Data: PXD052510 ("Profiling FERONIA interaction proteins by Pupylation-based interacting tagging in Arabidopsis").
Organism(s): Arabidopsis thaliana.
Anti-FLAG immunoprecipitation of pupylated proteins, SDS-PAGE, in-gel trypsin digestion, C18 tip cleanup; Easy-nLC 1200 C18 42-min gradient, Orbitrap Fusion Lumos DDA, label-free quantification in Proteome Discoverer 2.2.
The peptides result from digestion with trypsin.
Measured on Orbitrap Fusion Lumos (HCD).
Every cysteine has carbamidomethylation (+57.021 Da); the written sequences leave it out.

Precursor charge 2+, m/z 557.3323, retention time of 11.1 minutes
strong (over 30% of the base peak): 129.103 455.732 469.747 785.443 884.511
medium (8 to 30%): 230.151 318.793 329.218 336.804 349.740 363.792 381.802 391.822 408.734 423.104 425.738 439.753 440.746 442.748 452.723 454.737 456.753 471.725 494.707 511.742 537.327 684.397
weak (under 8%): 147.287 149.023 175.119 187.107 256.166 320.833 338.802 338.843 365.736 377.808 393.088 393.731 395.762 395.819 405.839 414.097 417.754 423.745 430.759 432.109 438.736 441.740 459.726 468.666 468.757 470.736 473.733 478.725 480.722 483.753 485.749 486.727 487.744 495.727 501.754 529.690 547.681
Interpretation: TKVTFHRPK
Assignment confidence: 99%
Elemental formula: C51H84N16O12 | Calculated mass: 1112.6455 Da | Error: +4.1 ppm | Explained intensity: 21% | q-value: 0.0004 | Neutral mass: 1112.650 Da
Fragment matches:
537.327: y4
684.397: y5
785.443: y6
884.511: y7
230.151: b2
329.218: b3
129.103: y1-H2O